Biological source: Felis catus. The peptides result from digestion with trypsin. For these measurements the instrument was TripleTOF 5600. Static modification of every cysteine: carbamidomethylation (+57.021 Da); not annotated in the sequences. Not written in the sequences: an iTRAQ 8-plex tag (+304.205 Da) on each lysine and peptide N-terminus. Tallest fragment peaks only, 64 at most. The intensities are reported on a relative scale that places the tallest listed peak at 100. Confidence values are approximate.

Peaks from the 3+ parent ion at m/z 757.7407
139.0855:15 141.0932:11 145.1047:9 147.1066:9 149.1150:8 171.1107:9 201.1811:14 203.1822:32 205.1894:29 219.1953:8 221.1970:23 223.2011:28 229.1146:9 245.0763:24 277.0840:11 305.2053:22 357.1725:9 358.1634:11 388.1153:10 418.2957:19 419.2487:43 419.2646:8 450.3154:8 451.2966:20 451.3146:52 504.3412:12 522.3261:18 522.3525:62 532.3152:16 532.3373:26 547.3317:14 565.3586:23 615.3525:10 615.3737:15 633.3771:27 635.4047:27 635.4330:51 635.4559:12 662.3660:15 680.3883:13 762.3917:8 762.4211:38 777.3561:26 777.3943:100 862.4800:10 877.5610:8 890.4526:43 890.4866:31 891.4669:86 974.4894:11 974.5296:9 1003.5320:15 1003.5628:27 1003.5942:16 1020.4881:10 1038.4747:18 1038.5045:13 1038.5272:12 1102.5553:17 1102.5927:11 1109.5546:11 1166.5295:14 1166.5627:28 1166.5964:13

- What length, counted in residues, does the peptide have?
  Peptide length = 15 residues.

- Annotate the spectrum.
  AGLD internal 357.1725
b1 419.2487
y1 451.3146
a2 504.3412
y2 522.3525
b2 532.3373
b3-H2O 615.3737
b3 633.3771
y3 635.4330
b4 762.4211
y5 877.5610
b5 891.4669
b6-H2O 1020.4881
b6 1038.5045
b8-CH4SO 1102.5553
b7 1109.5546
b8 1166.5627

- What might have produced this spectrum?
  NLTEEM[Oxidation]AGLDEIIAK - high

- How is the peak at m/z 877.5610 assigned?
  The ion y5 gives the peak at m/z 877.5610; it corresponds to the last 5 residues (EIIAK), charge 1+.